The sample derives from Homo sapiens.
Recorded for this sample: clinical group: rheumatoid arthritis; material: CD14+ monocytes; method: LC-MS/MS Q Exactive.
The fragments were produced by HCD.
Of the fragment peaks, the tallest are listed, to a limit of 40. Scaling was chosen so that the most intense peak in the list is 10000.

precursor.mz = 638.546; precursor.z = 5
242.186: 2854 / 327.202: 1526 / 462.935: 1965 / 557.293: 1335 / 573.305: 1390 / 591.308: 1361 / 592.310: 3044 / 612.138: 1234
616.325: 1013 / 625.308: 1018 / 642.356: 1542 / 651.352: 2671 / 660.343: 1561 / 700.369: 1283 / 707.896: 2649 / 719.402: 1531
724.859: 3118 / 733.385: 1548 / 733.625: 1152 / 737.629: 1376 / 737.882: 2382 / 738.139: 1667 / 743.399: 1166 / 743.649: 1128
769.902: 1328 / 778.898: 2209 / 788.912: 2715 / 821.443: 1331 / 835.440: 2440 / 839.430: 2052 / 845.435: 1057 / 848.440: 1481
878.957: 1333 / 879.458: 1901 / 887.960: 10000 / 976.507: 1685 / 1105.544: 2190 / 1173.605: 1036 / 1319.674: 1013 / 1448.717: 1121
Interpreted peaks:
- 591.31: y5
- 719.40: y6
- 848.44: y7
- 976.51: y8
- 1105.54: y9
- 1319.67: y11
- 660.34: y11++
- 1448.72: y12
- 724.86: y12++
- 788.91: y13++
- 839.43: y14++
- 887.96: y15++
- 592.31: y15+++
- 242.19: b2
- 651.35: b11++
- 707.90: b12++
- 573.31: y5-H2O
- 878.96: y15-H2O++
- 642.36: b11-H2O++
- 327.20: internal PTK
- 557.29: internal PTKET
- 879.46: y15-H2O++ isotope
First choice: LKKTETQEKNTLPTKETIEQEKRSEIS - 90%
Mods: none
Chemical formula: C135H234N38O50
Bonds covered: 12 of 26
Protein: Thymosin beta-10 (TMSB10, P63313)
Protein positions: 18-44
Species: Homo sapiens
Observed mass: 3187.694 Da
Order not fixed by the main ion series: L1-K2, K3-T11, T17-I18, R23-S27